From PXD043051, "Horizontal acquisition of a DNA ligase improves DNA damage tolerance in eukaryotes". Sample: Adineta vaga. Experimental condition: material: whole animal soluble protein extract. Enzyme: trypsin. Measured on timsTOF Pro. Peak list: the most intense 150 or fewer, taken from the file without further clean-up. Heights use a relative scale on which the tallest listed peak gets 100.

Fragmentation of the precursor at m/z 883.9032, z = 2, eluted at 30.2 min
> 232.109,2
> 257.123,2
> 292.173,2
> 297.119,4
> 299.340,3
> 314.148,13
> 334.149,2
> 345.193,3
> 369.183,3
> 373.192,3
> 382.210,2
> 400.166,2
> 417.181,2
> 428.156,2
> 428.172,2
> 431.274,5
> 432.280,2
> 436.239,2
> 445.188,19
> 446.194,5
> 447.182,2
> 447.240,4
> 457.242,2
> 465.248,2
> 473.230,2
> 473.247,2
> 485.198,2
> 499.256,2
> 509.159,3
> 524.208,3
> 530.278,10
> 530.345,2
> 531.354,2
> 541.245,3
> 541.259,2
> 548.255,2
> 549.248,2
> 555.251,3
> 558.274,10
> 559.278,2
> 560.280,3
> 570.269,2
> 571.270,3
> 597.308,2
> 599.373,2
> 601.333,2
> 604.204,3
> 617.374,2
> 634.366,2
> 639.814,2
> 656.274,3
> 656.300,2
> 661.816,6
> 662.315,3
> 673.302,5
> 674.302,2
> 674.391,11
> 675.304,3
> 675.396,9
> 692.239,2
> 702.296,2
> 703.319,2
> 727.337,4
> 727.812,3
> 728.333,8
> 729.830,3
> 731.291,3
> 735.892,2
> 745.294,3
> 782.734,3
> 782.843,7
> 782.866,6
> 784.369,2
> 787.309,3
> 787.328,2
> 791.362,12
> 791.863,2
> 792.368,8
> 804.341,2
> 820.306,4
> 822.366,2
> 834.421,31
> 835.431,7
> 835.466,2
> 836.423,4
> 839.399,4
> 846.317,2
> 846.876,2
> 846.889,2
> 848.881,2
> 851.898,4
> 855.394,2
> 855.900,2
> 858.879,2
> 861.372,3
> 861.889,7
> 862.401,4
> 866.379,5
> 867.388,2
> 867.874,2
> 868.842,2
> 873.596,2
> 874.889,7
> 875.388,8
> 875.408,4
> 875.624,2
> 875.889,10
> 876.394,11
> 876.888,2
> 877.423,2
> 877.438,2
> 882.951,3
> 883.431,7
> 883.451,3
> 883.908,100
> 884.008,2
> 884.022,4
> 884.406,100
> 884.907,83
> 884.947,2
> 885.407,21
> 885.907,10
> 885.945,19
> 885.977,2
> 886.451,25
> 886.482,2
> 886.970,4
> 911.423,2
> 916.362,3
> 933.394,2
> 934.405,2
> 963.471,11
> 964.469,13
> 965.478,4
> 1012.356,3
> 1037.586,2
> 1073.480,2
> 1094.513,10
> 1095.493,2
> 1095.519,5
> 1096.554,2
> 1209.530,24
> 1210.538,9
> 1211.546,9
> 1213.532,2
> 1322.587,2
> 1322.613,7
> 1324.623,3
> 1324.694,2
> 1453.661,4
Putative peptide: GQQMIDMEC(+57.02)GSVK(+57.02)AR, 0.70 or something unlisted, 0.30
Peak labels: 297.119: b(3)-NH3, 314.148: b(3), 373.192: int. QMI, 428.156: b(4)-NH3, 431.274: y(3), 432.280: y(3) isotope, 445.188: b(4), 446.194: b(4) isotope, 473.230: y(8)-H2O^2, 530.278: a(5), 530.345: y(4), 541.245: b(5)-NH3, 558.274: b(5), 559.278: b(5) isotope, 599.373: y(5)-H2O, 617.374: y(5), 656.274: b(6)-NH3, 661.816: y(11)^2, 662.315: y(11)^2 isotope, 673.302: b(6), 674.302: b(6) isotope, 674.391: y(6), 675.396: y(6) isotope, 727.337: y(12)^2, 782.843: y(13)-NH3^2, 787.309: b(7)-NH3, 791.362: y(13)^2, 791.863: y(13)^2 isotope, 804.341: b(7), 834.421: y(7), 835.431: y(7) isotope, 846.876: y(14)-NH3^2, 855.394: y(14)^2, 855.900: y(14)^2 isotope, 874.889: parent-H2O^2, 875.388: parent-NH3^2, 875.889: parent-NH3^2 isotope, 876.394: parent-NH3^2 2nd isotope, 876.888: parent-NH3^2 3rd isotope, 883.908: parent^2, 884.406: parent^2 isotope, 884.907: parent^2 2nd isotope, 885.407: parent^2 3rd isotope, 916.362: b(8)-NH3, 933.394: b(8), 934.405: b(8) isotope, 963.471: y(8), 964.469: y(8) isotope, 965.478: y(8) 2nd isotope, 1094.513: y(9), 1095.519: y(9) isotope, 1209.530: y(10), 1210.538: y(10) isotope, 1211.546: y(10) 2nd isotope, 1322.613: y(11), 1453.661: y(12)